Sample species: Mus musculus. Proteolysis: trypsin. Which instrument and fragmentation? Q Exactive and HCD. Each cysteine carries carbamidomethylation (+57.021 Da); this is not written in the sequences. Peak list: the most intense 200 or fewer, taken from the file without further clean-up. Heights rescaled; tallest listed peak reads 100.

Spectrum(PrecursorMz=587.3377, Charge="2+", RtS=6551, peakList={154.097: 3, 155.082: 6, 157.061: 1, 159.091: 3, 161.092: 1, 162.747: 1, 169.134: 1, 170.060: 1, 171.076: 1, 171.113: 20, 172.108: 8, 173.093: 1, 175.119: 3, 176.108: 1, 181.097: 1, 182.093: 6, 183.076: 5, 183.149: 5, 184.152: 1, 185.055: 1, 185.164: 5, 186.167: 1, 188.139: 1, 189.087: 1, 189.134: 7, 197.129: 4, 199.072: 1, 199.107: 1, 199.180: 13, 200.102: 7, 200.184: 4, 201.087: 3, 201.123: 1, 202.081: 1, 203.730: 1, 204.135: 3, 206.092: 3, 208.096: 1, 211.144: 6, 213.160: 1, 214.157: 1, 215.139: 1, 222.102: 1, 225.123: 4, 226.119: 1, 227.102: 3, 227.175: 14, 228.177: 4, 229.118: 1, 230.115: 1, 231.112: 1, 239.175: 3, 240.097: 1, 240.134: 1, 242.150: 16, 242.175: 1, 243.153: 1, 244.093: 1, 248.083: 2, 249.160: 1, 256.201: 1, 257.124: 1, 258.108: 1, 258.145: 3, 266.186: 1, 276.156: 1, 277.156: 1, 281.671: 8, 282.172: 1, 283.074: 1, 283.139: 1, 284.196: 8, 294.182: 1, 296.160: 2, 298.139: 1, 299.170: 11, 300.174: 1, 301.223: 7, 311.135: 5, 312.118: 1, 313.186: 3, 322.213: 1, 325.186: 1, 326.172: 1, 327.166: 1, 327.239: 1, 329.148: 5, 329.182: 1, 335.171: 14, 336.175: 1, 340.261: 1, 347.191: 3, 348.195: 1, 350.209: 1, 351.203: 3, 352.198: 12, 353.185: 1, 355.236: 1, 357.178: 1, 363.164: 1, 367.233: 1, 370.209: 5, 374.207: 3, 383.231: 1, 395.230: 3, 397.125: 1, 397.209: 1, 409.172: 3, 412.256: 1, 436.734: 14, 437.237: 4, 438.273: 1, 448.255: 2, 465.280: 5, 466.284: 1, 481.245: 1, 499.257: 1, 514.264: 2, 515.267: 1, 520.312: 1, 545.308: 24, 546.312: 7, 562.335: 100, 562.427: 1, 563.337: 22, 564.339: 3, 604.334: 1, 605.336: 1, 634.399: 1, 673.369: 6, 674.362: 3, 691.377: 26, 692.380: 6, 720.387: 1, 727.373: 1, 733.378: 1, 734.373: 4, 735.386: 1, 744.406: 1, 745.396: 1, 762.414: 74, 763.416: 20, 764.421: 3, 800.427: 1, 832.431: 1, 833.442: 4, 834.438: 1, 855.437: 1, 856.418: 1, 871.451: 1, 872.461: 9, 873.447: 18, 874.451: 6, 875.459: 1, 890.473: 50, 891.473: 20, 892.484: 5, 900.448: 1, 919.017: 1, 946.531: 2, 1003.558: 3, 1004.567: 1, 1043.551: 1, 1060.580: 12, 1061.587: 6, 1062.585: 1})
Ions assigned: 189.13 [y1 +R(me)], 352.20 [y2 +Y], 465.28 [y3 +L], 562.34 [y4 +P], 691.38 [y5 +E], 762.41 [y6 +A], 890.47 [y7 +Q], 1003.56 [y8 +I], 1060.58 [y9 +G], 171.11 [b2 +LG], 284.20 [b3 +I], 412.26 [b4 +Q], 172.11 [y1-NH3], 335.17 [y2-NH3], 448.26 [y3-NH3], 545.31 [y4-NH3], 673.37 [y5-H2O], 744.41 [y6-H2O], 872.46 [y7-H2O], 873.45 [y7-NH3], 436.73 [y7-H2O²⁺], 1043.55 [y9-NH3], 266.19 [b3-H2O], 395.23 [b4-NH3], 256.20 [a3], 173.09 [internal AE-CO], 183.08 [internal AE-H2O], 183.15 [internal PL-CO], 199.11 [internal EP-CO], 200.10 [internal QA], 201.09 [internal AE], 211.14 [internal PL], 214.16 [internal IQ-CO], 227.10 [internal EP], 242.15 [internal IQ], 249.16 [internal LY-CO], 277.16 [internal LY], 298.14 [internal AEP], 299.17 [internal GIQ], 313.19 [internal IQA], 370.21 [internal GIQA], 374.21 [internal PLY], 184.15 [internal PL-CO isotope], 243.15 [internal IQ isotope], 300.17 [internal GIQ isotope], 336.18 [y2-NH3 isotope], 437.24 [y7-H2O²⁺ isotope], 466.28 [y3 isotope], 546.31 [y4-NH3 isotope], 563.34 [y4 isotope], 564.34 [y4 2nd isotope], 692.38 [y5 isotope], 763.42 [y6 isotope], 764.42 [y6 2nd isotope], 874.45 [y7-NH3 isotope], 875.46 [y7-NH3 2nd isotope], 891.47 [y7 isotope], 892.48 [y7 2nd isotope], 1004.57 [y8 isotope], 1061.59 [y9 isotope], 1062.59 [y9 2nd isotope]
Putative peptide: LGIQAEPLYR(me) (prob. 0.90)
Calculated monoisotopic mass: 1172.6554 Da | Mass error: +4.7 ppm | Share of listed intensity explained: 75% | Cleavages seen: 9 of 9 | Source protein: Microtubule-associated protein 1A (Map1a, Q9QYR6) | Location: 169-178 | Taxon: Mus musculus | Measured neutral mass: 1172.661 Da